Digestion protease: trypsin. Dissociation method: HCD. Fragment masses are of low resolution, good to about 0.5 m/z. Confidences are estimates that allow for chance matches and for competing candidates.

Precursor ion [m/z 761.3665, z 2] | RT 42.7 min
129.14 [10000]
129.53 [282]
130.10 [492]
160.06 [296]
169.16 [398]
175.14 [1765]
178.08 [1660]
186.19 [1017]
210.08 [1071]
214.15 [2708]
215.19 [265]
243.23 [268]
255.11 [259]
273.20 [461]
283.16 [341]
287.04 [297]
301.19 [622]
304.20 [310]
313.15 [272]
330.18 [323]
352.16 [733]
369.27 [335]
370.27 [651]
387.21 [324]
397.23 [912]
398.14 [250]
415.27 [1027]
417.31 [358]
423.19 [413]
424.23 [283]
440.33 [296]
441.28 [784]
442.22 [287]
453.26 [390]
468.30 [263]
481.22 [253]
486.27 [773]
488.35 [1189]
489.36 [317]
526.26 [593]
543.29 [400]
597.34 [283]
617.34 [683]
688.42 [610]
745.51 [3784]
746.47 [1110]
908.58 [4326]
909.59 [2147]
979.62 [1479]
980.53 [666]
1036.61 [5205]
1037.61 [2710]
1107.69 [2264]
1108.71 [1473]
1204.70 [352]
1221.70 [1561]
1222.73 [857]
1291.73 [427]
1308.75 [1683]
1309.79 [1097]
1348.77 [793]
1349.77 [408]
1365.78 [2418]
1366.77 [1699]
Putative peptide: [+57.0215]-VGSNAGAYGAEALER (leaning)
Peak identities:
a1: 129.14
y1: 175.14
a2: 186.19
b2: 214.15
a3: 273.20
b3-H2O: 283.16
b3: 301.19
y2: 304.20
a4: 387.21
b4-H2O: 397.23
b4-H2O iso1: 398.14
b4: 415.27
y3: 417.31
b5-H2O: 468.30
b5: 486.27
y4: 488.35
y4 iso1: 489.36
b6-NH3: 526.26
b6: 543.29
b7-NH3: 597.34
y5: 617.34
y6: 688.42
y7: 745.51
y7 iso1: 746.47
y8: 908.58
y8 iso1: 909.59
y9: 979.62
y9 iso1: 980.53
y10: 1036.61
y10 iso1: 1037.61
y11: 1107.69
y11 iso1: 1108.71
y12-NH3: 1204.70
y12: 1221.70
y12 iso1: 1222.73
y13-NH3: 1291.73
y13: 1308.75
y13 iso1: 1309.79
y14-NH3: 1348.77
y14-NH3 iso1: 1349.77
y14: 1365.78
y14 iso1: 1366.77